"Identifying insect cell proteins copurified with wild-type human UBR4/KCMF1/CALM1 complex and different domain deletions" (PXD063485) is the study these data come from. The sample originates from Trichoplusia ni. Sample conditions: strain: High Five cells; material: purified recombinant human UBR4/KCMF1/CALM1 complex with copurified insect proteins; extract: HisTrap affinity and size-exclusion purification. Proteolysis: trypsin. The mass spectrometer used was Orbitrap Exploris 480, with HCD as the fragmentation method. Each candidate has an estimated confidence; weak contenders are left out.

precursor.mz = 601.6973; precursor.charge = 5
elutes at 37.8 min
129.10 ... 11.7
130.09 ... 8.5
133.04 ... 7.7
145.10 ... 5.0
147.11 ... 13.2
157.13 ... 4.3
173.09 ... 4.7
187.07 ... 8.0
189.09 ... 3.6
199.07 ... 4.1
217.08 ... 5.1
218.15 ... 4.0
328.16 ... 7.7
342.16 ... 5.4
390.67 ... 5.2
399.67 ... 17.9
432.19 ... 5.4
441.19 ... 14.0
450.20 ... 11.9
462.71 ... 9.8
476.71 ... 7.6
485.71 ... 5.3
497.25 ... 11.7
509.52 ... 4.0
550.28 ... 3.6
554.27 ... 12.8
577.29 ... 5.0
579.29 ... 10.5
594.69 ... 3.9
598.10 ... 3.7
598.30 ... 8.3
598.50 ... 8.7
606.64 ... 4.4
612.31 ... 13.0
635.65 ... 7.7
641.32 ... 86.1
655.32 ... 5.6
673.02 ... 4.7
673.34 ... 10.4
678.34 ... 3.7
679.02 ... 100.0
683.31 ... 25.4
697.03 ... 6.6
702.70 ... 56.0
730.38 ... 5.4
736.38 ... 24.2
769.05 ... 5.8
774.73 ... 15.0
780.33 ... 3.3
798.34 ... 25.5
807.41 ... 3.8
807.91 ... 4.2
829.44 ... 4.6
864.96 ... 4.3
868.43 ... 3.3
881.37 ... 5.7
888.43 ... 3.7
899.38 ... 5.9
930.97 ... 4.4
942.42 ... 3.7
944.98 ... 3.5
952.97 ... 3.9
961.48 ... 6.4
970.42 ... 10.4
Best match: GPRGEGEDTALSVSHRPHRC(+57.02)TVLNC(+57.02)AK
Probability correct: 0.99
Modifications: carbamidomethylation on C20 and carbamidomethylation on C25; Chemical formula: C122H202N44O41S2; Mass error: -0.5 ppm; Matched intensity: 84%; Bonds covered: 13 of 26; From protein: Metastasis-associated protein MTA3 (LOC113504993, A0A7E5WRR6); Precursor neutral mass: 3003.450 Da; Residues the ladder does not order: G1-E5, H15-R16, P17-C25
Peak labels: {"y17^3": 679.02, "y16^3": 641.32, "y18^3": 702.70, "b8": 798.34, "b7": 683.31, "y19^3": 736.38, "b8^2": 399.67, "y20^3": 774.73, "b9-18^2": 441.19, "y1": 147.11, "y15^3": 612.31, "b6": 554.27, "b9^2": 450.20, "b5": 497.25, "y1-18": 129.10, "y14^3": 579.29, "b10": 970.42, "p-17^5 M+1": 598.50, "y1-17": 130.09, "p-17^5": 598.30, "int. GE": 187.07, "Imm-C(cam)": 133.04, "b10-18^2": 476.71, "y16^2": 961.48, "b9": 899.38, "b9-18": 881.37, "a7": 655.32, "b7^2": 342.16, "b10^2": 485.71, "b8-18^2": 390.67, "int. DT": 217.08, "int. TA-28": 145.10, "int. TA": 173.09, "int. DT-18": 199.07, "y2": 218.15, "y16-17^2": 952.97, "y11^2": 678.34, "p-18^5": 598.10, "a10": 942.42, "int. DT-28": 189.09, "y13^3": 550.28, "b8-18": 780.33, "y14^2": 868.43}